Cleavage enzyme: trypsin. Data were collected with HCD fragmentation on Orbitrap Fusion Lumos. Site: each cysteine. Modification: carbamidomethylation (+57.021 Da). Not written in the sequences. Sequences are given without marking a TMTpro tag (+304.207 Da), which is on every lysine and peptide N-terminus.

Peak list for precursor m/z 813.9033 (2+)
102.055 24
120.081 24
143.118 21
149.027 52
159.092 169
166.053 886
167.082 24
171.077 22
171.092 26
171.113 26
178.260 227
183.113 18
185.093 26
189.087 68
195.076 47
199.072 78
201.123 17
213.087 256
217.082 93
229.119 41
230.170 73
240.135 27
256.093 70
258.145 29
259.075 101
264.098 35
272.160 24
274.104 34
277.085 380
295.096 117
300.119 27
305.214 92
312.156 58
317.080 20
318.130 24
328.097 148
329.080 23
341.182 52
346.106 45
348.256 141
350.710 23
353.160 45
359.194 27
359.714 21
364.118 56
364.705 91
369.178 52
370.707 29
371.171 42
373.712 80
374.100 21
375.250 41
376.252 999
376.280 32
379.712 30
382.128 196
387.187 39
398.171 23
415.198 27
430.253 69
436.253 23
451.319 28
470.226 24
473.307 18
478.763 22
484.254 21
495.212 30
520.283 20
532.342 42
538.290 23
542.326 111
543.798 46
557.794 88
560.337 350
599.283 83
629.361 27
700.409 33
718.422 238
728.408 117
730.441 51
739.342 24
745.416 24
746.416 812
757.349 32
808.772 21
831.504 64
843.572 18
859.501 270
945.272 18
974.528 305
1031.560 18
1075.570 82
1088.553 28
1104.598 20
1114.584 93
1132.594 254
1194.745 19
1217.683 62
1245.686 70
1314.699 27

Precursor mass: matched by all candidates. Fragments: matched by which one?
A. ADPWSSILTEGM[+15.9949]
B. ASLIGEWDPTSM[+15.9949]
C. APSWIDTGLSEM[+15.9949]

Choose C, APSWIDTGLSEM[+15.9949]. Counting the matched b and y ions gives 2 for A, 2 for B and 13 for C.

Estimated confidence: 99%
Interpreted peaks:
mz,ion
376.252,b1
166.053,y1
746.416,b4
277.085,y2-H2O
560.337,b3
974.528,b6
859.501,b5
1132.594,b8
718.422,a4
382.128,y3
159.092,W immonium
348.256,a1
728.408,b4-H2O
295.096,y2
542.326,b3-H2O
1114.584,b8-H2O
217.082,DT internal
305.214,intact tag
599.283,PSWID internal
1075.570,b7
199.072,DT-H2O internal
256.093,DTG-H2O internal
1245.686,b9
189.087,DT-CO internal
831.504,a5
1217.683,a9
364.118,y3-H2O
353.160,PSW-H2O internal
371.171,PSW internal
532.342,a3
229.119,ID internal
387.187,IDTG internal
274.104,DTG internal
495.212,y4
258.145,GLS internal
1314.699,b10-H2O
359.194,TGLS internal
240.135,GLS-H2O internal
415.198,WID internal
171.113,GL internal
185.093,PS internal
102.055,E immonium
272.160,TGL internal
318.130,y3-CH4SO
167.082,PS-H2O internal
484.254,PSWI internal
143.118,GL-CO internal
1104.598,a8
183.113,LS-H2O internal
473.307,b2
201.123,LS internal